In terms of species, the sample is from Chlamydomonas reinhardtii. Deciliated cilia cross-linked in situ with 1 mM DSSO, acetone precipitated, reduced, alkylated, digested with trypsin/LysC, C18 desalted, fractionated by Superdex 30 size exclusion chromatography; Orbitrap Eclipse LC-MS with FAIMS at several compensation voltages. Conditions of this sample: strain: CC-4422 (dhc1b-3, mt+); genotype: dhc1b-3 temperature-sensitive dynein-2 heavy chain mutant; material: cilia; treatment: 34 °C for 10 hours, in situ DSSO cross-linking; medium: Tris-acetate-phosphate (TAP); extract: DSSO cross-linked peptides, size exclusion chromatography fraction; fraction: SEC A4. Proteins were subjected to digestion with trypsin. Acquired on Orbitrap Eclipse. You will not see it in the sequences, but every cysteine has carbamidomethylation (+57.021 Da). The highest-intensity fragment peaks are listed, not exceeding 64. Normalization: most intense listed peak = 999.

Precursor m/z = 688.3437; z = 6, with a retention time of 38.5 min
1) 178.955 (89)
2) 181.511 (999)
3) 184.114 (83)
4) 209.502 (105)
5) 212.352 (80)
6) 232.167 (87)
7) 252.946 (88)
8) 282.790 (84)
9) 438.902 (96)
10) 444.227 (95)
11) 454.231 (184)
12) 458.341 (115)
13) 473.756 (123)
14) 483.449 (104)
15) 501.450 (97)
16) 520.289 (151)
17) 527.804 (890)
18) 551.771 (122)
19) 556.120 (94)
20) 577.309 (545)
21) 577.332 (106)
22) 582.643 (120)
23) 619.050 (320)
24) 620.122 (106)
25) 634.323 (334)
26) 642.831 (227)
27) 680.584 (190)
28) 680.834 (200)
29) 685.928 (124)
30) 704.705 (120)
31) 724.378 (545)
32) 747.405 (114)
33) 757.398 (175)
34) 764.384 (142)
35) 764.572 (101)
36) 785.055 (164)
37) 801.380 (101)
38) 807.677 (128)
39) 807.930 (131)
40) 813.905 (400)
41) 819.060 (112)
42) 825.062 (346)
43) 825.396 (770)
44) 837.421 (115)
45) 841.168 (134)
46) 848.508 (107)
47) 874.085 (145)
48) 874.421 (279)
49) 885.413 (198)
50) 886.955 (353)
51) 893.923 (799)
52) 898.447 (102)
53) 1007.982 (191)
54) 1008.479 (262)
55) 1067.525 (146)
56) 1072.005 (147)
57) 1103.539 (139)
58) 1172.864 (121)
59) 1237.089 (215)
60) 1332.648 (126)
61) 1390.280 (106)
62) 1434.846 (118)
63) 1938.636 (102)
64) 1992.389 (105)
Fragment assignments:
527.804  y9^2+
642.831  y11^2+
813.905  y14^2+
893.923  y15^2+
1007.982  y17^2+
1072.005  y18^2+
785.055  y20^3+
1332.648  y23^2+
634.323  b6
747.405  b7
473.756  b9^2+
837.421  b16^2+
886.955  b17^2+
885.413  y15-17^2+
444.227  b4-18
454.231  internal-PLQD
1008.479  y17^2+ isotope
Putative peptide: KMTTTALQAMANAKPDVPLQDICDNLDDPRDVEIVAR (confidence 90%)
Mods: only the fixed ones
Molecular formula: C173H290N50O60S3
Backbone bonds with an ion: 12 of 36
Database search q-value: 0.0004
Protein match: TmcB/TmcC TPR repeats domain-containing protein (CHLRE_01g004124v5, A0A2K3E4X8)
Observed mass: 4124.019 Da
Residues whose order the peaks leave open: K1-A6, Q8-A9, M10-K14, P15-D16, P18-L19, D21-I22, D24-L26, P29-R37